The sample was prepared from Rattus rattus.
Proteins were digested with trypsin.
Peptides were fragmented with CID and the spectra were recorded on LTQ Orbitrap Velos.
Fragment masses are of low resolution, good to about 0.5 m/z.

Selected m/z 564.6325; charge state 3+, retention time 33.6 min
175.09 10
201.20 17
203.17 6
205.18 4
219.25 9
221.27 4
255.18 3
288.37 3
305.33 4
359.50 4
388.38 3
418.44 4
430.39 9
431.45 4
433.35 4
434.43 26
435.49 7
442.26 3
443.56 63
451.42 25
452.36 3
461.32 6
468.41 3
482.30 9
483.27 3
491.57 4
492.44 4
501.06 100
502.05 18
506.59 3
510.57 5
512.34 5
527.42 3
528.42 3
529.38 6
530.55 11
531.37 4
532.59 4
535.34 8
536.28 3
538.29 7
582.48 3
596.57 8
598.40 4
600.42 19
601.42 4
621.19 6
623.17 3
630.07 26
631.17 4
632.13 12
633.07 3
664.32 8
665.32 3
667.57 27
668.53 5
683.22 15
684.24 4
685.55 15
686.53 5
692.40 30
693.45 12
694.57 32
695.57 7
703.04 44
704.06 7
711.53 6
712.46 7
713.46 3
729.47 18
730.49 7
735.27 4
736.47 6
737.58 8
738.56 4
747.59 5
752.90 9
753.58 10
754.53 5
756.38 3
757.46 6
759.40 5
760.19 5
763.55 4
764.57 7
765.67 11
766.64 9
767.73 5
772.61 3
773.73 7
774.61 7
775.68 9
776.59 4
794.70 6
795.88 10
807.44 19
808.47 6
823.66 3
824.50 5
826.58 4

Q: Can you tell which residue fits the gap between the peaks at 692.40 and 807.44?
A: The separation is 115.04, consistent with aspartate (D) at residue mass 115.03.

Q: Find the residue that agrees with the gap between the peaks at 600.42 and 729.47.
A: The step is 129.05; glutamate (E) has residue mass 129.04 and matches it.

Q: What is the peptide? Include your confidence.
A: (+304.21)-EEEDREVAAAIR
Match confidence: 99%
Lower-ranked matches: -

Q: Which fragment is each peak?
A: 175.09 y1, 430.39 y4, 600.42 y6, 729.47 y7, 443.56 y8(2+), 501.06 y9(2+), 630.07 y11(2+), 692.40 b3, 807.44 b4, 482.30 b5(2+), 596.57 b7(2+), 632.13 b8(2+), 667.57 b9(2+), 703.04 b10(2+), 535.34 a2, 664.32 a3, 434.43 b1 or y8-H2O(2+), 601.42 y6+i, 693.45 b3+i, 730.49 y7+i, 808.47 b4+i

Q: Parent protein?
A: RING-type E3 ubiquitin transferase (Zfp598, D3ZR64, Rattus norvegicus), residues 336 to 347.

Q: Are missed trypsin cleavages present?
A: 1 (after R5).

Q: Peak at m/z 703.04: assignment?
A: The identity of the m/z 703.04 peak is b10(2+): the first 10 residues (EEEDREVAAA), charge 2+.